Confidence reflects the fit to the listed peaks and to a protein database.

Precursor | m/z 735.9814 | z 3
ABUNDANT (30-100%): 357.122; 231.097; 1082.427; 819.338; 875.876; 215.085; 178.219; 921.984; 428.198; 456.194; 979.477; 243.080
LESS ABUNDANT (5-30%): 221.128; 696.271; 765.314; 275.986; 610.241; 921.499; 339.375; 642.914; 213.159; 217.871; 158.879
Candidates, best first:
1. C(pyrocam)VNVIFVGDHGMEDVTC(cam)DR | 0.40
Precursor neutral mass: 2204.922 Da
Interpreted peaks: 213.159: internal VI, 215.085: a2, 243.080: b2, 357.122: b3, 428.198: a4, 456.194: b4, 610.241: y10++, 696.271: y12++, 765.314: y6, 819.338: y14++, 875.876: y15++, 1082.427: y9

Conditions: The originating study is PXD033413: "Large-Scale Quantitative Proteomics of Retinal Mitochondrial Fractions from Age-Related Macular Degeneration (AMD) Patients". Sample organism: Homo sapiens. The sample: material: retinal pigment epithelium, organelle-enriched fraction; clinical group: no AMD (Minnesota Grading System stage 1). Proteolysis: trypsin. Acquisition instrument: Orbitrap Fusion Lumos.